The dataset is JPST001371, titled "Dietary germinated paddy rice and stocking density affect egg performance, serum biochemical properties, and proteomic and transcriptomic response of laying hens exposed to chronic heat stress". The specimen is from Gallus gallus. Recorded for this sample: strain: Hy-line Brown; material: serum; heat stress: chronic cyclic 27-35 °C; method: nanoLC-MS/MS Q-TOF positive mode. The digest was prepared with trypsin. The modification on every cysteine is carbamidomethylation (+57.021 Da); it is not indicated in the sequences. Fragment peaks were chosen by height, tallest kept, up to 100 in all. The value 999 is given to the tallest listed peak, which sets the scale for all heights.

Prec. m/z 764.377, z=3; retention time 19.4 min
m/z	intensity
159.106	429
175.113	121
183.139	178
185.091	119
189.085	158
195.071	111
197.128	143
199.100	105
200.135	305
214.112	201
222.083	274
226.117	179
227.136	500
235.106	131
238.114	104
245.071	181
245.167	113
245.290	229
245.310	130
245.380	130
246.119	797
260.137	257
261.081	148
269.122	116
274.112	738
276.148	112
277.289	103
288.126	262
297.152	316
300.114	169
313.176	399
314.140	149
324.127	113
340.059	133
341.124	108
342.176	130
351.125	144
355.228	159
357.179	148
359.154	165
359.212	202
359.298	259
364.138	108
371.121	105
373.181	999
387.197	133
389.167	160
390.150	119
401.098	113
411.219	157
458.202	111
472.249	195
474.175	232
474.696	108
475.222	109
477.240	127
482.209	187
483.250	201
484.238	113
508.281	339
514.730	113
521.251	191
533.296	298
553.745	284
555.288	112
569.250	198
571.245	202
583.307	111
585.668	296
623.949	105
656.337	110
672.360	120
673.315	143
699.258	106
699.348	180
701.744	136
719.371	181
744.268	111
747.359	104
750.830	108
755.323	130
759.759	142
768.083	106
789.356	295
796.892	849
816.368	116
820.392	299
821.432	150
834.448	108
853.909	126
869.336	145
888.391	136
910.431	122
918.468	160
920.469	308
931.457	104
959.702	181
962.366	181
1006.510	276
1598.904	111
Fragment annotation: 246.119 -> a(2), 274.112 -> b(2), 276.148 -> y(2), 300.114 -> PSD internal, 313.176 -> VVN internal, 373.181 -> b(3), 387.197 -> VTW internal, 472.249 -> b(4), 474.175 -> PSDSS internal, 533.296 -> y(4), 569.250 -> b(5)-NH3, 719.371 -> y(5), 796.892 -> y(14)^2, 820.392 -> y(6), 910.431 -> y(16)^2, 1006.510 -> y(8)
Candidates:
1. CLVVNLPSDSSLSVTWTREK, strong, 90%
PTMs: only the fixed ones; Matched intensity: 30%; Bonds covered: 9 of 19; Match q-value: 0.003; Stretches of unproven order: C1-L2, N5-L6, P7-L12, S13-V14, T17-R18, E19-K20